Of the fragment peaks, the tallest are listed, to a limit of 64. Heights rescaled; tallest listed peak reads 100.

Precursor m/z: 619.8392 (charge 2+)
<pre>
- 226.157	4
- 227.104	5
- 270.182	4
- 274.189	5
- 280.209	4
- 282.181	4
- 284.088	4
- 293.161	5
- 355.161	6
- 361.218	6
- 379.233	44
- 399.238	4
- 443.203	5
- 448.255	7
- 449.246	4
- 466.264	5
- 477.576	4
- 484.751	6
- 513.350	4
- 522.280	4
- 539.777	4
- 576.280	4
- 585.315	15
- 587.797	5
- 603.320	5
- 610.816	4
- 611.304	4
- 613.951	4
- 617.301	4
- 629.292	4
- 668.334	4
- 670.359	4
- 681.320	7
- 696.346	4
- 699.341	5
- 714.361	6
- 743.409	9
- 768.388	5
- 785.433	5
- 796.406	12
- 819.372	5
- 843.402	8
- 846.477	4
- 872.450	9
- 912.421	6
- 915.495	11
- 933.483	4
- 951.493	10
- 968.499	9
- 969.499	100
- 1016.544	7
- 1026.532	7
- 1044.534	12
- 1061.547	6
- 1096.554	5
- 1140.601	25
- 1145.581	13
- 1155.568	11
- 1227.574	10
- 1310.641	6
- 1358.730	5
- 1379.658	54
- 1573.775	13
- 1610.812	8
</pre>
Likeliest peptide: GLVPEDDTK[Label:2H(4)]EK[Label:2H(4)]
Match probability: 0.99
Other candidates: n/a
PTMs: a SILAC label on K9 and a SILAC label on K11 | Chemical formula: C52H79[2H]8N13O21 | Calculated mass: 1237.6642 Da | Intensity explained: 23% | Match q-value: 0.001 | Taxon: Homo sapiens | Order taken from the database: G1-V3, T8-K11
Ion assignments: y4 at 513.350; y6 at 743.409; y7 at 872.450; y8 at 969.499; b3 at 270.182; b6 at 611.304; y8-H2O at 951.493

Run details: organism=Homo sapiens. Proteolysis: trypsin. Spectrometer: Q Exactive HF-X. These are deconvoluted peaks, so an ion of higher charge, the precursor included, can appear at its 1+ m/z.